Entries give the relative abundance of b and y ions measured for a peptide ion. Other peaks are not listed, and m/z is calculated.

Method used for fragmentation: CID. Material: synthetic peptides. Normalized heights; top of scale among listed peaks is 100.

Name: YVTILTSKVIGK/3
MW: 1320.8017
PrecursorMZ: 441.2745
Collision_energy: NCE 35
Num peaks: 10
263.139 17 b2
364.187 1 b3
366.734 2 y7^2
416.287 1 y4
423.276 5 y8^2
479.818 5 y9^2
530.342 100 y10^2
579.876 10 y11^2
732.461 1 y7
845.545 2 y8

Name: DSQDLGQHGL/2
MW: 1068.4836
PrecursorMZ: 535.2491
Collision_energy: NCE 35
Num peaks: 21
189.123 2 y2
203.066 3 b2
312.677 1 y6^2
326.182 20 y3
331.125 4 b3
370.190 2 y7^2
434.220 46 y8^2
441.191 2 b8^2
446.152 23 b4
454.241 9 y4
469.702 8 b9^2
477.736 16 y9^2
511.262 100 y5
559.236 44 b5
616.257 8 b6
624.346 36 y6
739.373 48 y7
744.316 10 b7
867.432 8 y8
881.375 4 b8
938.396 2 b9

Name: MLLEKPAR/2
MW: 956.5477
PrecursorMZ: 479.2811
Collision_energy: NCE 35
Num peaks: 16
175.119 3 y1
236.156 2 y4^2
245.132 33 b2
246.156 5 y2
343.209 41 y3
356.707 4 b6^2
357.219 100 y6^2
358.216 17 b3
413.761 36 y7^2
471.304 60 y4
487.258 8 b4
600.346 52 y5
615.353 2 b5
713.430 66 y6
783.443 2 b7
826.515 6 y7

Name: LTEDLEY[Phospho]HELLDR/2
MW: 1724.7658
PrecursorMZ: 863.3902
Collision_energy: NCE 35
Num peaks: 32
290.146 6 y2
344.182 7 b3
391.711 11 y6^2
403.230 31 y3
459.209 21 b4
513.226 29 y7^2
516.314 37 y4
541.216 3 b8^2
572.293 16 b5
577.748 18 y8^2
605.737 11 b9^2
634.290 56 y9^2
645.357 51 y5
662.279 22 b10^2
691.803 72 y10^2
701.335 16 b6
718.821 17 b11^2
756.324 55 y11^2
776.334 44 b12^2
782.416 93 y6
806.848 100 y12^2
944.365 16 b7
1025.445 65 y7
1081.424 28 b8
1154.488 34 y8
1210.466 16 b9
1267.572 34 y9
1323.550 22 b10
1382.599 18 y10
1436.635 26 b11
1511.641 6 y11
1551.661 57 b12

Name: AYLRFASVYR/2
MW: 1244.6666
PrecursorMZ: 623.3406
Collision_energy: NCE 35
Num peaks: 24
175.119 4 y1
235.108 15 b2
338.182 8 y2
348.192 4 b3
361.703 1 b6^2
371.698 2 y6^2
405.219 2 b7^2
437.251 11 y3
449.748 7 y7^2
454.753 3 b8^2
504.293 23 b4
506.290 21 y8^2
524.283 29 y4
536.285 3 b9^2
587.822 15 y9^2
595.320 60 y5
651.361 5 b5
722.398 16 b6
742.388 100 y6
809.430 29 b7
898.489 2 y7
908.499 64 b8
1011.573 1 y8
1071.562 62 b9